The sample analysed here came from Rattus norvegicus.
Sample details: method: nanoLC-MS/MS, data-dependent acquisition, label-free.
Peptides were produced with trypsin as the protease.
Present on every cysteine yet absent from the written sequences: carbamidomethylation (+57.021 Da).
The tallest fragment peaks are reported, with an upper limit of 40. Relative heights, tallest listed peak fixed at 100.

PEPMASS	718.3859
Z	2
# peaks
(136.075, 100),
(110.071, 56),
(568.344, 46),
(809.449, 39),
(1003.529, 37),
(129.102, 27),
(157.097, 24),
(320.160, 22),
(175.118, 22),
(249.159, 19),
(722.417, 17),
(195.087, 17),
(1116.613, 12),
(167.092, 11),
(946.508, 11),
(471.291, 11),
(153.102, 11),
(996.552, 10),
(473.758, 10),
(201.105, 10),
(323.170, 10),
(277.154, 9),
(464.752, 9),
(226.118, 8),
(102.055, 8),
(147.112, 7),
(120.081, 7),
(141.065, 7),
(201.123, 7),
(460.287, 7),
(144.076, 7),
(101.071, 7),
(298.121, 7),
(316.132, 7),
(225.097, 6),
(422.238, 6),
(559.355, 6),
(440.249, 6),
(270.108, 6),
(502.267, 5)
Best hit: [Carbamyl]-LYLGHSYVTAIR 90%
Modifications: carbamylation on the N-terminus
Monoisotopic mass: 1434.7619 Da
Mass error: -3.3 ppm
Backbone bonds with an ion: 9 of 11
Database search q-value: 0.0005
Precursor neutral mass: 1434.757 Da
Order not fixed by the main ion series: T9-I11
Peak assignments: 110.071 [imm. H], 129.102 [a1+], 136.075 [imm. Y], 157.097 [b1+], 167.092 [GH-CO internal], 175.118 [y1+], 195.087 [GH internal], 201.123 [VT internal], 225.097 [HS internal], 249.159 [YL-CO internal], 277.154 [YL internal], 320.160 [b2+], 460.287 [y4+], 464.752 [y8-H2O++], 473.758 [y8++], 502.267 [y9++], 559.355 [y5+], 722.417 [y6+], 809.449 [y7+], 946.508 [y8+], 1003.529 [y9+], 1116.613 [y10+]